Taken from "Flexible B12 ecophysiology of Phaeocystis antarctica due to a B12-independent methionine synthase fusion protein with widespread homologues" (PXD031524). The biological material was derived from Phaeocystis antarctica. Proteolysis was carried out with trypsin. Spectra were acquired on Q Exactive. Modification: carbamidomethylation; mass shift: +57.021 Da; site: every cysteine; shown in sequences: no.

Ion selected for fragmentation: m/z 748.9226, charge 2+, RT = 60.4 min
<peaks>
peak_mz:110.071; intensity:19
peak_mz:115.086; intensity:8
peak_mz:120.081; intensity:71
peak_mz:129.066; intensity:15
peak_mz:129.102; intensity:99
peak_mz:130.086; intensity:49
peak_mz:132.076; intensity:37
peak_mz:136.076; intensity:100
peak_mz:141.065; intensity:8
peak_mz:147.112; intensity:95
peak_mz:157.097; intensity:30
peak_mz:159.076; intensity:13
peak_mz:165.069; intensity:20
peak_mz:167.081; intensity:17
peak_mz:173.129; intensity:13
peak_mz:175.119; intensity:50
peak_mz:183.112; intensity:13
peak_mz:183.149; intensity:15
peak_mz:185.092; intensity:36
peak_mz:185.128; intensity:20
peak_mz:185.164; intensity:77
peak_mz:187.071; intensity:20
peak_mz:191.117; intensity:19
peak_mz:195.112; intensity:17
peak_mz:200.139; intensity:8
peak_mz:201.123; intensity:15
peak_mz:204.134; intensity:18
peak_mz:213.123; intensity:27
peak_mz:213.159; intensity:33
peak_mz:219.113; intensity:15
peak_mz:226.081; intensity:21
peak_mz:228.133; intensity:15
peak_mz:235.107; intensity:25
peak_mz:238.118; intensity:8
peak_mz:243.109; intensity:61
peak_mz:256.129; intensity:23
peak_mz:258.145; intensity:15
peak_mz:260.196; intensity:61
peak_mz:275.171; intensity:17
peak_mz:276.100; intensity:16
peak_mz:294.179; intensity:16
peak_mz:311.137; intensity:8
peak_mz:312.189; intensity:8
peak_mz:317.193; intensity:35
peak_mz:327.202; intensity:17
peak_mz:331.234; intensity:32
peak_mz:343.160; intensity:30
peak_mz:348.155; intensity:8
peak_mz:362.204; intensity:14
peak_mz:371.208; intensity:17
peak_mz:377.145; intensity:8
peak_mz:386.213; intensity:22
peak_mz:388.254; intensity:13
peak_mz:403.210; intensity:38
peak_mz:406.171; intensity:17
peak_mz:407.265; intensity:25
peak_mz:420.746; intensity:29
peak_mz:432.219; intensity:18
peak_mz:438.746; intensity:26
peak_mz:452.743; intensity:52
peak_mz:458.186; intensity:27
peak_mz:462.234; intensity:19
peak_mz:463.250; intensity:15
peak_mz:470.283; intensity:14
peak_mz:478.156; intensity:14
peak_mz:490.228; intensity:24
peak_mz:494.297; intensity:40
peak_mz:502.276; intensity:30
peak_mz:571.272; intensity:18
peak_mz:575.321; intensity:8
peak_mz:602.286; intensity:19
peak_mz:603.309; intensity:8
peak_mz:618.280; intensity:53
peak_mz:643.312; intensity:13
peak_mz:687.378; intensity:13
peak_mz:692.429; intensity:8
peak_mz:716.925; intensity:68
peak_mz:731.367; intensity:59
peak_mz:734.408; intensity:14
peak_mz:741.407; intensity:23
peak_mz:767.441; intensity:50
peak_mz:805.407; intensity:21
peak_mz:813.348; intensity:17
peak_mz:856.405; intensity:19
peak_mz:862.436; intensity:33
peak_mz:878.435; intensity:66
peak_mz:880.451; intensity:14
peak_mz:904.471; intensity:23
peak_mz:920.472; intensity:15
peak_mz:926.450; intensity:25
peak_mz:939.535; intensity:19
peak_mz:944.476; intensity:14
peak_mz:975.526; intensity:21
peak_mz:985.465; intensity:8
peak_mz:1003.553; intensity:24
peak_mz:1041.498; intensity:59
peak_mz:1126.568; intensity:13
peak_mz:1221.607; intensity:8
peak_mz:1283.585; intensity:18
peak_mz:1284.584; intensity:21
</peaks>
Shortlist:
1. K(me3)TVTAM(ox)DVVYALK 0.30
Precursor neutral mass: 1495.831 Da
Marked peaks:
y1: 147.112
y2: 260.196
y3: 331.234
y4: 494.297
y6: 692.429
y10: 1126.568
b7: 805.407
b7 2+: 403.210
b8: 904.471
b8 2+: 452.743
b9: 1003.553
b9 2+: 502.276
y1-H2O: 129.102
y1-NH3: 130.086
b7-CH4SO: 741.407
parent-CH4SO 2+: 716.925
int(VVY): 362.204
immonium Y: 136.076